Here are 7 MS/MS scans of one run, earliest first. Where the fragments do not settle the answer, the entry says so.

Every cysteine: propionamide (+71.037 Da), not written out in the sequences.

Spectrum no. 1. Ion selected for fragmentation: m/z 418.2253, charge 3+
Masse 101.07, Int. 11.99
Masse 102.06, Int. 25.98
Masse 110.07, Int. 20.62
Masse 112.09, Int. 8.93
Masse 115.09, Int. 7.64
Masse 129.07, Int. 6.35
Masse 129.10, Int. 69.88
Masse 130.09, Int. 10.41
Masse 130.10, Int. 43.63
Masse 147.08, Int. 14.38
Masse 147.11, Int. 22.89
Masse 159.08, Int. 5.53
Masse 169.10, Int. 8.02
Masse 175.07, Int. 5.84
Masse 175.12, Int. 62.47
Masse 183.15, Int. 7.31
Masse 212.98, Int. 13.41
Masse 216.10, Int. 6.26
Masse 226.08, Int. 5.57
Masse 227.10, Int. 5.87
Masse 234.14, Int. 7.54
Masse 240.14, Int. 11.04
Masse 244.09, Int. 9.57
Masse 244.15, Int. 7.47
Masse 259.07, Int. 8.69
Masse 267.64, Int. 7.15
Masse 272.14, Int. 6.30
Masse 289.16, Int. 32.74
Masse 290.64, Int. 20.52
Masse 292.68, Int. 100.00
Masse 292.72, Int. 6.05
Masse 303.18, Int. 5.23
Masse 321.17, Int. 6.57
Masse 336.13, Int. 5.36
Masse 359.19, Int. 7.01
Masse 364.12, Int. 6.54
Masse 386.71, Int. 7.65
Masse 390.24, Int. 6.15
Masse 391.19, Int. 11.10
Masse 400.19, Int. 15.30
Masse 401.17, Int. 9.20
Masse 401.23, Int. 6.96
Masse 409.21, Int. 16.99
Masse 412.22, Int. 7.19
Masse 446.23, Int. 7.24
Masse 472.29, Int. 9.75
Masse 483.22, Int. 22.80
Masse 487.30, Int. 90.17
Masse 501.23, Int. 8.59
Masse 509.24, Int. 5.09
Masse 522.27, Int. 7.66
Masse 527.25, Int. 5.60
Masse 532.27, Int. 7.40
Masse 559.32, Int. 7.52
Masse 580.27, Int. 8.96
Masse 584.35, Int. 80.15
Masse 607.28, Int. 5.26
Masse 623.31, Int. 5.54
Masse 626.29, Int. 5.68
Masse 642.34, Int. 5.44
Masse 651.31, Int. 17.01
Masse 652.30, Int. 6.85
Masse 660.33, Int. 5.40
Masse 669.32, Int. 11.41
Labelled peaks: 175.12 (y1), 390.24 (y3), 487.30 (y4), 244.15 (y4^2+), 584.35 (y5), 292.68 (y5^2+), 501.23 (b4), 669.32 (b6), 240.14 (b2-H2O), 483.22 (b4-H2O), 580.27 (b5-H2O), 290.64 (b5-H2O^2+), 651.31 (b6-H2O), 652.30 (b6-NH3), 102.06 (a1), 412.22 (prec-H2O^3+), 169.10 (internal PA), 216.10 (internal NE-CO), 226.08 (internal NE-H2O), 227.10 (internal EP), 244.09 (internal NE), 112.09 (imm(R-NH3))
Top hit: EKNEPAPPSKR, secure, 99%
Calculated mass: 1251.6571 Da
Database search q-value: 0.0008
Measured neutral mass: 1251.654 Da

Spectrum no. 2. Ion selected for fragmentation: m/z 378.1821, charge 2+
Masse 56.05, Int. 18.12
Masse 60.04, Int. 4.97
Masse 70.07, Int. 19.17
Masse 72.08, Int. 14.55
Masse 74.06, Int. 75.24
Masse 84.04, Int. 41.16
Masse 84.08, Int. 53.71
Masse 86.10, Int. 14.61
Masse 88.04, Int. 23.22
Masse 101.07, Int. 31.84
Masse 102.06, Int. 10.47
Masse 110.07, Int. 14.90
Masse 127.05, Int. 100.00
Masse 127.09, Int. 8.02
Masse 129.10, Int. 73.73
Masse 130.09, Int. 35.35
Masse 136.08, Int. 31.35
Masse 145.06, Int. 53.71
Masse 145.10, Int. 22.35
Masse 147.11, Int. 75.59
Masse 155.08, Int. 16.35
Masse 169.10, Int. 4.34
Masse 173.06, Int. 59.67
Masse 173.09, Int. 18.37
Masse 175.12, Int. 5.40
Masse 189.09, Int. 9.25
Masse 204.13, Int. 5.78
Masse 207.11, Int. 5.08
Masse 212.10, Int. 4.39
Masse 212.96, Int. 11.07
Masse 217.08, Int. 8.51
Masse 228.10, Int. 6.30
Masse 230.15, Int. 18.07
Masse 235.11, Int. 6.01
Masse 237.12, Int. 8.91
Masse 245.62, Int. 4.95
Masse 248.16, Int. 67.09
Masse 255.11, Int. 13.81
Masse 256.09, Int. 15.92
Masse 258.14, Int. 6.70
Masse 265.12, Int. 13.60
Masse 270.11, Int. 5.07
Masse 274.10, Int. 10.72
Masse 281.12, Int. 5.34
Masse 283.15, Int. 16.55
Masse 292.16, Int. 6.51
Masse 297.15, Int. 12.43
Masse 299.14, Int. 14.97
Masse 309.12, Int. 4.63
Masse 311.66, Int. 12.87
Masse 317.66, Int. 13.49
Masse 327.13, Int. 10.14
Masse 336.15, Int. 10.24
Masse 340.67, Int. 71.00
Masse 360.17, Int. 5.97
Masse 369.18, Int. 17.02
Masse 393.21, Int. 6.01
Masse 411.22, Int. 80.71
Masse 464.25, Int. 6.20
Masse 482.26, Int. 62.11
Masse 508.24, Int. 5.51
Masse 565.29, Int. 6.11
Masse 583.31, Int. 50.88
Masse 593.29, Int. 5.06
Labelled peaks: 147.11 (y1), 248.16 (y2), 411.22 (y3), 482.26 (y4), 583.31 (y5), 292.16 (y5^2+), 173.06 (b2), 274.10 (b3), 129.10 (y1-H2O), 130.09 (y1-NH3), 230.15 (y2-H2O), 393.21 (y3-H2O), 464.25 (y4-H2O), 565.29 (y5-H2O), 283.15 (y5-H2O^2+), 340.67 (y6-H2O^2+), 256.09 (b3-H2O), 327.13 (b4-H2O), 145.06 (a2), 369.18 (prec-H2O^2+), 145.10 (internal TA-CO), 155.08 (internal TA-H2O), 173.09 (internal TA), 189.09 (internal DT-CO), 207.11 (internal AY-CO), 217.08 (internal DT), 235.11 (internal AY), 237.12 (internal YT-CO), 265.12 (internal YT), 336.15 (internal TAY), 74.06 (imm(T)), 84.08 (imm(K-NH3)), 88.04 (imm(D)), 136.08 (imm(Y))
Top hit: GDTAYTK, probable, 95%
Calculated mass: 754.3497 Da
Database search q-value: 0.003
Measured neutral mass: 754.350 Da

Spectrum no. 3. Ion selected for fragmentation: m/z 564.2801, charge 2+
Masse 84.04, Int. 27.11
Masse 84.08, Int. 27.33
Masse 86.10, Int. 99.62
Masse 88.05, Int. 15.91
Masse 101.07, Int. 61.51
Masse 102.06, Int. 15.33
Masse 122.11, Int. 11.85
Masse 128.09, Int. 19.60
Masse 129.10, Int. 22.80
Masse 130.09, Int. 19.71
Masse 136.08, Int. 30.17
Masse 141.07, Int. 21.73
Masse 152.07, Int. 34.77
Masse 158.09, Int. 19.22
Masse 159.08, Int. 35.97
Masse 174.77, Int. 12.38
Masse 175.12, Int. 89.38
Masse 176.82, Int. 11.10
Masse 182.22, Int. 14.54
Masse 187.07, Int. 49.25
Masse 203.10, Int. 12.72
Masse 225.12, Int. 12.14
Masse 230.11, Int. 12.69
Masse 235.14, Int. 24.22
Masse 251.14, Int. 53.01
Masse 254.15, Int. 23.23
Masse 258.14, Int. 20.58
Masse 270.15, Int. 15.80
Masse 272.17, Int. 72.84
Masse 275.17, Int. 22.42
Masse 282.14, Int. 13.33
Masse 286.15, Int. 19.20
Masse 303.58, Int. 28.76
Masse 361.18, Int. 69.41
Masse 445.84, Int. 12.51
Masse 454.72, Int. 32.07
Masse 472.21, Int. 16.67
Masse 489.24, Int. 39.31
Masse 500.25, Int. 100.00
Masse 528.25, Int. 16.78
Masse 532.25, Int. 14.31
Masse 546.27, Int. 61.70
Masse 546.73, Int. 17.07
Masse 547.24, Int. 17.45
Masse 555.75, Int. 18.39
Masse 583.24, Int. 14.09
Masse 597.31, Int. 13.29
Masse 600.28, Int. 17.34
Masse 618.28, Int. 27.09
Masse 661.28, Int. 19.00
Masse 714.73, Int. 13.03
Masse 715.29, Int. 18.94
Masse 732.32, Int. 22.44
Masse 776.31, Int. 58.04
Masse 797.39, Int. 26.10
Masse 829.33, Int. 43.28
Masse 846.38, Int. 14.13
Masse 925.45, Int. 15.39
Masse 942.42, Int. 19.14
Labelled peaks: 175.12 (y1), 597.31 (y4), 797.39 (y6), 925.45 (y7), 203.10 (b2), 158.09 (y1-NH3), 454.72 (y7-NH3^2+), 661.28 (b6-NH3), 84.04 (imm(E-H2O)), 84.08 (imm(K-NH3)), 101.07 (imm(Q)), 102.06 (imm(E))
Top hit: TTQEAFM[Oxidation]KR, probable, 90%
Calculated mass: 1126.5441 Da
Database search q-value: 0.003
Measured neutral mass: 1126.546 Da

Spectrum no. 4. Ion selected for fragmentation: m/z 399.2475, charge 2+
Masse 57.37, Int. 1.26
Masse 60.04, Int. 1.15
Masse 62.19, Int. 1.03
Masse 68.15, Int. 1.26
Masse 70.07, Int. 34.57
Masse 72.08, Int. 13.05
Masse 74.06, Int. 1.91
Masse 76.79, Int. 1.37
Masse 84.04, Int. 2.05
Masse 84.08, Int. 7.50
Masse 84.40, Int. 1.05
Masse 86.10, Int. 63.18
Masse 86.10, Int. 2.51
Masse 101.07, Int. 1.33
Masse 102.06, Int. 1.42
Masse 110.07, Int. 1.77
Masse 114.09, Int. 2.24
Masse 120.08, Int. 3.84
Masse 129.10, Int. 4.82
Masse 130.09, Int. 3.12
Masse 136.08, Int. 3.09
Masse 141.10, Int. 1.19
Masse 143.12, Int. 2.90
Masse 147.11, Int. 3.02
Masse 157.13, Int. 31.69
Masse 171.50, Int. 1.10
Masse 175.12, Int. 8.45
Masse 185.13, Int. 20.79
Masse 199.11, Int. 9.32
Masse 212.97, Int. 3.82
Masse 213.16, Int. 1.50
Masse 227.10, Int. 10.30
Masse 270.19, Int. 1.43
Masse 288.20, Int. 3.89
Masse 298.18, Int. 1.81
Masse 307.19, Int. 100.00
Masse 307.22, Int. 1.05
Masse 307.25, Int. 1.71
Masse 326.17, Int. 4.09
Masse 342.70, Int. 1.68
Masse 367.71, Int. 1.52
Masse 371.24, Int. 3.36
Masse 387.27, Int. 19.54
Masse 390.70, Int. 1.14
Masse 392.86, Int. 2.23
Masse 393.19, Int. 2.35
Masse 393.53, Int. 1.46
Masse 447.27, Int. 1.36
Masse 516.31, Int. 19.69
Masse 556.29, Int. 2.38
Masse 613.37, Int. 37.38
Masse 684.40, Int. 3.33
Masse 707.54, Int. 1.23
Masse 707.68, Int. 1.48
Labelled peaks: 175.12 (y1), 288.20 (y2), 387.27 (y3), 516.31 (y4), 613.37 (y5), 307.19 (y5^2+), 684.40 (y6), 342.70 (y6^2+), 185.13 (b2), 270.19 (y2-H2O), 298.18 (y5-H2O^2+), 157.13 (a2), 199.11 (internal PE-CO), 213.16 (internal VL), 227.10 (internal PE), 326.17 (internal PEV), 70.07 (imm(P)), 72.08 (imm(V)), 84.04 (imm(E-H2O)), 86.10 (imm(L/I)), 102.06 (imm(E))
Top hit: IAPEVLR, favoured, 75%; else LAPEVLR, outside chance, 10%; else LAPEVIR, outside chance, 10%
Measured neutral mass: 796.480 Da

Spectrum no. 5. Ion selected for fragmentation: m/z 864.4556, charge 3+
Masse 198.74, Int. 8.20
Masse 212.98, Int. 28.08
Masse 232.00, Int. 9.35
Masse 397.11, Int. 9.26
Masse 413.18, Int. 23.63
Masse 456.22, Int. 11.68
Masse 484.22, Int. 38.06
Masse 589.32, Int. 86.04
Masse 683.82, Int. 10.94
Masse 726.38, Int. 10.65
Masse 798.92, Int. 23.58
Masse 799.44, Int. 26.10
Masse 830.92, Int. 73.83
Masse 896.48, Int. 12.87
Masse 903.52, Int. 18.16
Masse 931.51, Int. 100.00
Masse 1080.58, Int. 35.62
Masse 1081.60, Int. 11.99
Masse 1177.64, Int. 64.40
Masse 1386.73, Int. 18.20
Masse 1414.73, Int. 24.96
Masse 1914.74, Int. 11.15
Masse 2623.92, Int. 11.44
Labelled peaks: 726.38 (y8), 896.48 (y10), 1080.58 (y12), 1177.64 (y13), 589.32 (y13^2+), 830.92 (y18^2+), 931.51 (b10), 1414.73 (b15), 798.92 (y18-CH4SO^2+), 903.52 (a10), 1386.73 (a15), 413.18 (internal PPAM[Oxidation]), 484.22 (internal PPAM[Oxidation]A)
Top hit: AAPRPAPAAQPPAM[Oxidation]APPSAVGSPAAAPR, uncertain, 60%
Measured neutral mass: 2590.345 Da

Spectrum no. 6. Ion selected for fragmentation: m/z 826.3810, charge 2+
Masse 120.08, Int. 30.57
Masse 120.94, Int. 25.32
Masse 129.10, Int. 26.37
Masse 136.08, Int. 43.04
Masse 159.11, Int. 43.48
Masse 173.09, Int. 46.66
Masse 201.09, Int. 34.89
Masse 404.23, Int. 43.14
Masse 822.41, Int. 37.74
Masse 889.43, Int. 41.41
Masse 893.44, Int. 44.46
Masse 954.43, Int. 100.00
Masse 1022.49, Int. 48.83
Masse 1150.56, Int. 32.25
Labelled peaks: 404.23 (y3), 822.41 (y7), 893.44 (y8), 1022.49 (y9), 1150.56 (y10), 159.11 (a2), 173.09 (internal EA-CO), 201.09 (internal EA)
Top hit: SVEDAQEASM[Oxidation]ALTQR, probable, 90%
Calculated mass: 1650.7519 Da
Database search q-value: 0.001
Measured neutral mass: 1650.747 Da

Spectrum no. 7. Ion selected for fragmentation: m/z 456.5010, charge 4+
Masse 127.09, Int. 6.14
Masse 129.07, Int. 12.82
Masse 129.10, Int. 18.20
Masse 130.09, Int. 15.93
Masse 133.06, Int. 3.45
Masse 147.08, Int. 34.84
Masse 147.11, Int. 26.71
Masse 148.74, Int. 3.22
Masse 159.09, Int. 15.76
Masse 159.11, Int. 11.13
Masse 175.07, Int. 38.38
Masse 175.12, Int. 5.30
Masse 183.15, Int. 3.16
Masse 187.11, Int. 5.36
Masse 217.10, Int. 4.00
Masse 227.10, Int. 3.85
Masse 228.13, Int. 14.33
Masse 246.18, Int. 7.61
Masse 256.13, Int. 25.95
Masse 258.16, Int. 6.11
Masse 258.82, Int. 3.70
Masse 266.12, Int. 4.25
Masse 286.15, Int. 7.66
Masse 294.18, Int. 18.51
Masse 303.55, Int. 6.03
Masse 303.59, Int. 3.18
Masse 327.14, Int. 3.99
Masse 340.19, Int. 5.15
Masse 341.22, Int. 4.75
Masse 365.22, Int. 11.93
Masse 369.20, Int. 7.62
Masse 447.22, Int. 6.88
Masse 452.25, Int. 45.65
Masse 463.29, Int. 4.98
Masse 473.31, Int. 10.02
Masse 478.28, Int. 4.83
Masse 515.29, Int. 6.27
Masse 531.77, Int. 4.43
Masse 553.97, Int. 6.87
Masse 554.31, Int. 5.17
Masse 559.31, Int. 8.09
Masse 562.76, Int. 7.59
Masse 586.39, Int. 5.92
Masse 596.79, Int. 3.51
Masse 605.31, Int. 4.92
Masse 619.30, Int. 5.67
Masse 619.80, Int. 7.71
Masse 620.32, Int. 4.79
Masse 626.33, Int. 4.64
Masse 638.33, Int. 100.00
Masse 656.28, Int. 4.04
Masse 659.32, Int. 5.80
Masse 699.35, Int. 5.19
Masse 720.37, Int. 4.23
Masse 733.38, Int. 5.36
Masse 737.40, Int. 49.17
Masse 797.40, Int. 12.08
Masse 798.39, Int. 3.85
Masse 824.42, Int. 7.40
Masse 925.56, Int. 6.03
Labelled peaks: 147.11 (y1), 246.18 (y2), 473.31 (y4), 586.39 (y5), 925.56 (y8), 463.29 (y8^2+), 478.28 (y12^3+), 559.31 (y14^3+), 656.28 (b5), 562.76 (b9^2+), 619.30 (b10^2+), 129.10 (y1-H2O), 130.09 (y1-NH3), 340.19 (internal PEI), 341.22 (internal ILN), 619.80 (b10^2+ M+1)
Top hit: FDQHQNKPEILNLVK, secure, 99%
Calculated mass: 1821.9737 Da
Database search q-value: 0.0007
Measured neutral mass: 1821.975 Da

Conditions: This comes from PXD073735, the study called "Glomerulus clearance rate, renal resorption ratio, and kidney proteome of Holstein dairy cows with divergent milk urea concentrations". The sample originates from Bos taurus. The peptides result from digestion with trypsin. Instrument for these spectra: Q Exactive HF.